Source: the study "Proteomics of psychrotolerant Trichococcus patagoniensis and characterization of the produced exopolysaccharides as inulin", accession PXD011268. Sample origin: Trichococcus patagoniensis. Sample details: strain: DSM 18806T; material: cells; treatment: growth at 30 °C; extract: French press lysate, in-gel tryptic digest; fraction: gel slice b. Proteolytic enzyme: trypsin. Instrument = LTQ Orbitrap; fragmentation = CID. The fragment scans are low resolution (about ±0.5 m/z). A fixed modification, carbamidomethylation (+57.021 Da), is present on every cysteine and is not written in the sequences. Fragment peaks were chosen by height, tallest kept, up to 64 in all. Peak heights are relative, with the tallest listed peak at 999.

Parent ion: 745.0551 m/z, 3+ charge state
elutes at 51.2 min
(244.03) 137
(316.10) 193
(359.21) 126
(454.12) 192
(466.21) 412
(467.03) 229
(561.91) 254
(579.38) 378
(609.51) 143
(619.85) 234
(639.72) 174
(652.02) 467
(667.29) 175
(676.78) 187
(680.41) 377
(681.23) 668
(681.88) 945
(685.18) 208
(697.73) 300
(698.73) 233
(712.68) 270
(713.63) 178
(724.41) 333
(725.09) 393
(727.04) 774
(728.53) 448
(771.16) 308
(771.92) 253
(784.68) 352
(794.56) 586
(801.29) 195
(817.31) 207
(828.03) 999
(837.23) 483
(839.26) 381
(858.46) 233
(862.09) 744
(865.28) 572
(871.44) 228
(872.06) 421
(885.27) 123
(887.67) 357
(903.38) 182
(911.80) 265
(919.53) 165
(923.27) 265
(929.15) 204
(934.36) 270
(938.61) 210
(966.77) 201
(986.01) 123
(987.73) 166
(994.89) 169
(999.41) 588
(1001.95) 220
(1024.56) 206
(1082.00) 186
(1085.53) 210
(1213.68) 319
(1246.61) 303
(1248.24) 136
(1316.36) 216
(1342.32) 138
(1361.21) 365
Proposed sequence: DKEIVAQAPSILEFLSDDSR
Est. probability: 90%
Modifications: none | Monoisotopic mass: 2232.1274 Da | Backbone bonds with an ion: 5 of 19 | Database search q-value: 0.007 | Order not fixed by the main ion series: D1-Q7, A8-E13, F14-L15, D18-R20
Interpreted peaks: 579.38 (y5); 839.26 (y7); 784.68 (b7); 828.03 (b15 2+); 871.44 (b16 2+); 929.15 (b17 2+); 359.21 (y3-H2O); 244.03 (b4 2+ or b2)